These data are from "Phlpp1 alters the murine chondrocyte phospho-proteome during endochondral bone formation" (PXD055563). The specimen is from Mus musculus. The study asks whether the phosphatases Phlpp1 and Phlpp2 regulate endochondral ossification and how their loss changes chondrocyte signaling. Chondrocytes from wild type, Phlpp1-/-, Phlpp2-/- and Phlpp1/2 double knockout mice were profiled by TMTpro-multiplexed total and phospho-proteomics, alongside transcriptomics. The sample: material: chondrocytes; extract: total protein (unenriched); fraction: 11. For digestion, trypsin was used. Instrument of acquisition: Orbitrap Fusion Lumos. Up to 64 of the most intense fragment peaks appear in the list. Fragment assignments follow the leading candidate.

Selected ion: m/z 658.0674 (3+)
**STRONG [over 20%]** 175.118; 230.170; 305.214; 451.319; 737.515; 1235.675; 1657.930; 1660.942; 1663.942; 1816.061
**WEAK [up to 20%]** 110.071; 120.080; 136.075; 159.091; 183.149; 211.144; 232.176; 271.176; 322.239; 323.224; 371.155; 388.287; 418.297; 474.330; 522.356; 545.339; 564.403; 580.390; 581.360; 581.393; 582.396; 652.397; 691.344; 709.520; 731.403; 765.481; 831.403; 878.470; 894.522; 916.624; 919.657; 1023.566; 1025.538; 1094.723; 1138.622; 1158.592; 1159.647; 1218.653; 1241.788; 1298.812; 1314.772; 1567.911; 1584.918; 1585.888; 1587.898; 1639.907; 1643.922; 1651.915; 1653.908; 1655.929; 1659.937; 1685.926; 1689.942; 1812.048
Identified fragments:
| m/z | ion |
|---|---|
| 120.080 | F immonium |
| 175.118 | y(1) |
| 271.176 | y(2)-17 |
| 305.214 | tag ion |
| 474.330 | b(3)^2 |
| 545.339 | y(5) |
| 691.344 | internal PLFFGE |
| 709.520 | a(1) |
| 731.403 | y(7) |
| 737.515 | b(1) |
| 878.470 | y(8) |
| 919.657 | a(3) |
| 1025.538 | y(9) |
| 1094.723 | b(4) |
| 1138.622 | y(10) |
| 1218.653 | y(11)-17 |
| 1235.675 | y(11) |
| 1241.788 | b(5) |
| 1298.812 | b(6) |
| 1567.911 | b(9)-18 |
First choice: (+304.21)-K(+304.21)PLFFGEGTVLR (prob. 99%)
Formula: C81[13C]14H152N18[15N]4O22 | Share of listed intensity explained: 40% | Bonds covered: 8 of 11 | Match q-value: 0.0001 | Taxon: Mus musculus | Order taken from the database: G8-L11